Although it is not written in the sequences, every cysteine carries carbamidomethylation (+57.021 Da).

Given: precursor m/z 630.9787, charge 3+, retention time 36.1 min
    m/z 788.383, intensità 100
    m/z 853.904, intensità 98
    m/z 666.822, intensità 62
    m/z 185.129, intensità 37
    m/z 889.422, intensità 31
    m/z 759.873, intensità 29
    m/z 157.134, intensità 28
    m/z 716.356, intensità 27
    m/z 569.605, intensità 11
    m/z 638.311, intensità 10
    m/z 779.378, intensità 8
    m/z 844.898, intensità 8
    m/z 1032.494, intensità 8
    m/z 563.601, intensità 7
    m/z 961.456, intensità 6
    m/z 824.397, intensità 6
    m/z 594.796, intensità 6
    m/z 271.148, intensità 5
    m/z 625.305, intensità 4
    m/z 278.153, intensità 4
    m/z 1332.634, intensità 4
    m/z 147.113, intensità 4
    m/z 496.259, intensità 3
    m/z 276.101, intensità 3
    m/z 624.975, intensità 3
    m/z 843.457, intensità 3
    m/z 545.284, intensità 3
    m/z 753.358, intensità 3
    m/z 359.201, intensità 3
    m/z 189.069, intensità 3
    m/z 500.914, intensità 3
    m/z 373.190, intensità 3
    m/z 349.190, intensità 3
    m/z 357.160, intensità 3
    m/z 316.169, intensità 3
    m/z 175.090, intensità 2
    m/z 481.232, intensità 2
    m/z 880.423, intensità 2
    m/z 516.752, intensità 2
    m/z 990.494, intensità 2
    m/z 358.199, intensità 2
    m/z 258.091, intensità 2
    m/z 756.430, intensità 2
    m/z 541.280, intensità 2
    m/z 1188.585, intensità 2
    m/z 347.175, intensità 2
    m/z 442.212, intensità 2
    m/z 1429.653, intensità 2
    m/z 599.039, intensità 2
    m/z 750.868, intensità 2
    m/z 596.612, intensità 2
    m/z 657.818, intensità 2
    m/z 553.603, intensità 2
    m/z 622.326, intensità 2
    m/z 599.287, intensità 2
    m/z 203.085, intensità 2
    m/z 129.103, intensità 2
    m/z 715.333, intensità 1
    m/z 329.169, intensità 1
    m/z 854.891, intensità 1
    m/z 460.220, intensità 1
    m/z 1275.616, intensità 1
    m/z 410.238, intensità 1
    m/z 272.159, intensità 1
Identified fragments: y1 147.113 | y2 278.153 | y3 349.190 | y4 496.259 | y5 625.305 | y6 753.358 | y7 824.397 | y8 961.456 | y8++ 481.232 | y9 1032.494 | y9++ 516.752 | y11 1188.585 | y11++ 594.796 | y12 1275.616 | y12++ 638.311 | y13 1332.634 | y13++ 666.822 | y14++ 716.356 | y15++ 759.873 | y16++ 788.383 | y17++ 853.904 | y17+++ 569.605 | y18++ 889.422 | b2 185.129 | b3 316.169 | b4 373.190 | b5 460.220 | y1-H2O 129.103 | y13-H2O++ 657.818 | y15-H2O++ 750.868 | y16-H2O++ 779.378 | y17-H2O++ 844.898 | y18-H2O++ 880.423 | b5-H2O 442.212 | b6-H2O 541.280 | a2 157.134 | parent-H2O+++ 624.975 | int(AM-CO) 175.090 | int(MG) 189.069 | int(AM) 203.085 | int(MGS-H2O) 258.091 | int(MGS) 276.101
Ranked matches: {"LAMGSVGSGVAHAQEFAMK": "high"}
Modified residues: none | Formula: C81H131N23O25S2 | Stretches of unproven order: G9-V10

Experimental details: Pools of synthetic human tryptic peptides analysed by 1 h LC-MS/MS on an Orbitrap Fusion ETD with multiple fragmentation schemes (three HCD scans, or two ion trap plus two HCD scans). Peptides were fragmented with HCD. The sample consists of synthetic peptides.